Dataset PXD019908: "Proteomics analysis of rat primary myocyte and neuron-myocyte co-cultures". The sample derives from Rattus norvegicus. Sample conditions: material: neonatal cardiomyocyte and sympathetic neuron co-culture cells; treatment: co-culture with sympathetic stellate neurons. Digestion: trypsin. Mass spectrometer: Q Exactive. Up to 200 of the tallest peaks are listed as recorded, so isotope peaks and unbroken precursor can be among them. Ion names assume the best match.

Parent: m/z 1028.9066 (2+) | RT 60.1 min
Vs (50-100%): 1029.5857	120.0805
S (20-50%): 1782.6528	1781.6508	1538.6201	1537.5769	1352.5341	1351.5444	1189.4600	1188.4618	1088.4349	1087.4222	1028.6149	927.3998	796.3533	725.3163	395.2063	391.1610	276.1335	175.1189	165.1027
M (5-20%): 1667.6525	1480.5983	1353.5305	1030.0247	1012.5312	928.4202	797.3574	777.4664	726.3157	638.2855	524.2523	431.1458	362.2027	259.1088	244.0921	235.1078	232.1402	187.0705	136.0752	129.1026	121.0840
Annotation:
ion	m/z
F immonium	120.0805
F immonium 13C	121.0840
Y immonium	136.0752
y1	175.1189
int. EG	187.0705
y2	232.1402
int. QD	244.0921
b2-NH3	259.1088
b2	276.1335
b3	391.1610
y3	395.2063
y4	524.2523
y5	638.2855
y6	725.3163
y6 13C	726.3157
y7	796.3533
y7 13C	797.3574
y8	927.3998
y9	1087.4222
y9 13C	1088.4349
y10	1188.4618
y10 13C	1189.4600
y11	1351.5444
y12	1480.5983
y13	1537.5769
y15	1781.6508
y15 13C	1782.6528
Likeliest peptide: FQDEGEYTC[Carbamidomethyl]MASNEYGR
Estimated probability: 0.99
Next best: -
Mods: carbamidomethylation on C9; Theoretical neutral mass: 2055.7939 Da; Error: +2.3 ppm; Intensity explained: 69%; Bonds covered: 15 of 16; Precursor neutral mass: 2055.799 Da